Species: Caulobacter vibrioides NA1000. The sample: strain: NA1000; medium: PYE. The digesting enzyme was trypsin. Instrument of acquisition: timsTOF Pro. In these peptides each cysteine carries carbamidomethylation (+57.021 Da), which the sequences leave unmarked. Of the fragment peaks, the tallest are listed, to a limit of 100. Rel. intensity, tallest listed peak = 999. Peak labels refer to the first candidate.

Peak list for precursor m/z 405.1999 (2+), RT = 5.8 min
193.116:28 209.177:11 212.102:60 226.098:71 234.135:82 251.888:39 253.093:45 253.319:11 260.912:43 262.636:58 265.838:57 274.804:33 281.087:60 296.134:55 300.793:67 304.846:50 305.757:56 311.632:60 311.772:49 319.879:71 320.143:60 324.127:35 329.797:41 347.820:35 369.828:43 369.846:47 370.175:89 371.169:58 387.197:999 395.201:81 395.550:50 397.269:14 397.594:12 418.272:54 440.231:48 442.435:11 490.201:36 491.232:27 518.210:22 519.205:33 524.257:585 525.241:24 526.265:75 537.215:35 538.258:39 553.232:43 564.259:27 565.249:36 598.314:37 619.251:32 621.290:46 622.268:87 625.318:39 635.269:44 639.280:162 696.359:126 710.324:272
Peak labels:
y3 387.197
y4 524.257
y6 710.324
y5 639.280
y3-NH3 370.175
y5-NH3 622.268
b4++ 212.102
y5-NH3++ 311.632
y5++ 320.143
y4++ 262.636
int DH 253.093
b6 635.269
int ADH 324.127
Best hit: VADHPDR (confident, 98%)
Modified residues: none
Elemental formula: C33H52N12O12
Intensity explained: 57%
Taxon: Caulobacter vibrioides